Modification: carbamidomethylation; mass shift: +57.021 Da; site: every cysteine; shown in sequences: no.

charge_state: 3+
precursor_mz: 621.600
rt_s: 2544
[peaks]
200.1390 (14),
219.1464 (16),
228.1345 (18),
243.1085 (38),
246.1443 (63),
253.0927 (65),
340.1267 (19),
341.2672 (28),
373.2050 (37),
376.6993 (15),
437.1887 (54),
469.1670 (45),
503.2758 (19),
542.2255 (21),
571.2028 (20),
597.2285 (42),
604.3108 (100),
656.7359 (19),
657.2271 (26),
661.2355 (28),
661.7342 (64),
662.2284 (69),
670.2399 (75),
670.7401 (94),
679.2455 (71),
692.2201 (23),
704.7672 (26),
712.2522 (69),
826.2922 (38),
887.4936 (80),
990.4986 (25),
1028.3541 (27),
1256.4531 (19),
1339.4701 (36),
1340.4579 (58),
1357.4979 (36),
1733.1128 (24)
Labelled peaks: 228.13 y2-H2O; 246.14 y2; 253.09 b2; 340.13 b3; 469.17 b4; 597.23 b5; 670.24 b12-H2O 2+; 670.74 b12-NH3 2+; 679.25 b12 2+; 712.25 b6; 826.29 b7; 1028.35 b9; 1256.45 b11; 1339.47 b12-H2O; 1340.46 b12-NH3; 1357.50 b12
Candidates, best first:
  HDSEQDNSDNNTIFVQ, 99%
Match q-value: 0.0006 | Species: Homo sapiens | Precursor neutral mass: 1861.778 Da | Order not shown by the fragments: H1-D2, S8-D9, I13-F14, V15-Q16

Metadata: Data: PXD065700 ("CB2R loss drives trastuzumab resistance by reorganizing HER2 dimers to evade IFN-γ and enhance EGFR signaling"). The origin of the sample is Homo sapiens. Experimental condition: strain: HEK293T; material: cells; genotype: HER2 and HA-CB2R overexpression. The protease here was trypsin. The fragmentation method was HCD, and the measurements were made on Q Exactive.